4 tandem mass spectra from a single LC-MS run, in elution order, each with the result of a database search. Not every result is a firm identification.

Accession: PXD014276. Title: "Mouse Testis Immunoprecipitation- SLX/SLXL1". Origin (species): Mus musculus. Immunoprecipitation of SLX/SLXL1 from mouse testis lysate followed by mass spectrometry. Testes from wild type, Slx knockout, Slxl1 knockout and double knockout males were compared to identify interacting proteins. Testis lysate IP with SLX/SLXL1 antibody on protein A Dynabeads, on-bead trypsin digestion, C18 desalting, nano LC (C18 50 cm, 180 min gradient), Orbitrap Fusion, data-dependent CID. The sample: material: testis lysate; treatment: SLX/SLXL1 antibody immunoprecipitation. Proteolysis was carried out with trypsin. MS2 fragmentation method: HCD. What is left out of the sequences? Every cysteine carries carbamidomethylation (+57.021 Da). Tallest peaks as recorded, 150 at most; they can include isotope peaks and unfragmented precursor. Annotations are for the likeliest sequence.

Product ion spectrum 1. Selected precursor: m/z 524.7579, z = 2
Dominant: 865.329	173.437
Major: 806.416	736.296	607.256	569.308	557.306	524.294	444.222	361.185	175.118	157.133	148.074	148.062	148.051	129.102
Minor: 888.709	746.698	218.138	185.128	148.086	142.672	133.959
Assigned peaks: no ion series assigned
Top hit: unknown

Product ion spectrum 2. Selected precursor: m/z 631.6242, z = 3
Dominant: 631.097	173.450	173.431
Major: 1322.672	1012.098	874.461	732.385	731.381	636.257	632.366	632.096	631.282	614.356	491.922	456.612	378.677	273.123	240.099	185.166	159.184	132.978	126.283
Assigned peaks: no ion series assigned
Top hit: none found

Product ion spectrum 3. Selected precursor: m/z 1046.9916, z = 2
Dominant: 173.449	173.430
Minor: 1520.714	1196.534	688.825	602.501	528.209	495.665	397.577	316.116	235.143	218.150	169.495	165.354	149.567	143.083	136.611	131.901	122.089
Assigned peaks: 218.150 (y2 +AK) | 1520.714 (y13) | 316.116 (b3 +AED)
Top hit: AEDVSAMEEANFLEEPLAK
ID confidence: 60%
Alternatives: n/a

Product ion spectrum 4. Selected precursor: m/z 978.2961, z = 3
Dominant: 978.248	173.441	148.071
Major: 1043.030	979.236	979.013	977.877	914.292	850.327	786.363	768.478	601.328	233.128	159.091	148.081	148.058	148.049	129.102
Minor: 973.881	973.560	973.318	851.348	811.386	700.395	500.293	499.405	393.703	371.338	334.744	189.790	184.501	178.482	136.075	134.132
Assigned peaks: no ion series assigned
Top hit: none found